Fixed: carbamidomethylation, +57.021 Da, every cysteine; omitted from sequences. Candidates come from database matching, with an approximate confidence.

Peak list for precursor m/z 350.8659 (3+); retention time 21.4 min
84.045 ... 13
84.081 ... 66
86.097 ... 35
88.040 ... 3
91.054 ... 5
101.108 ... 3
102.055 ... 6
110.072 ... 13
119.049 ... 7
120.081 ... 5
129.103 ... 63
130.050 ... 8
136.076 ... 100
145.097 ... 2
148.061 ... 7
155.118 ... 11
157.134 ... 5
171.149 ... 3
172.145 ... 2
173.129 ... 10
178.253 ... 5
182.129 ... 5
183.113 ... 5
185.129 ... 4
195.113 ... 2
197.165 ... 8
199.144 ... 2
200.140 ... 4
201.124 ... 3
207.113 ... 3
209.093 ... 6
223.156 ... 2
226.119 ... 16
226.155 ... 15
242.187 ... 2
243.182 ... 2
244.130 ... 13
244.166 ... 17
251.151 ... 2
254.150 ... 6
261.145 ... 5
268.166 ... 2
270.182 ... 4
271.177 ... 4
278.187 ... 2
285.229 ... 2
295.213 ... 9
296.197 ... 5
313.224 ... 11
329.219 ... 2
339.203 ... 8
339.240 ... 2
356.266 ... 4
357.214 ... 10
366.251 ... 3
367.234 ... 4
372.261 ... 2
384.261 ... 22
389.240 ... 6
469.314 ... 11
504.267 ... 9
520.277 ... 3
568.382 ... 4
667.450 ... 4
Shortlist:
1) KALAYDKLE (near certain, 99%)
Formula: C48H79N11O15; Matched intensity: 56%; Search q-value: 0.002; From protein: Myosin-10 (MYH10, P35580); Stretches of unproven order: K1-A2
Ions assigned: 148.061 -> y1, 261.145 -> y2, 389.240 -> y3, 504.267 -> y4, 200.140 -> b2, 313.224 -> b3, 384.261 -> b4, 130.050 -> y1-H2O, 182.129 -> b2-H2O, 183.113 -> b2-NH3, 295.213 -> b3-H2O, 296.197 -> b3-NH3, 366.251 -> b4-H2O, 367.234 -> b4-NH3, 101.108 -> a1, 172.145 -> a2, 285.229 -> a3, 356.266 -> a4, 357.214 -> internal-DKL, 520.277 -> internal-YDKL, 84.045 -> immonium E-H2O, 84.081 -> immonium K-NH3, 86.097 -> immonium L/I, 88.040 -> immonium D, 102.055 -> immonium E, 136.076 -> immonium Y

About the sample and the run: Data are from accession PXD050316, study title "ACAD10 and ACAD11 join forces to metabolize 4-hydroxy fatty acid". The biological source of the sample is Homo sapiens. Conditions of this sample: material: cell lysate affinity pull-down; extract: anti-HA pull-down. Proteins were proteolysed with Glu-C. Run on Orbitrap Fusion Lumos, fragmented with HCD.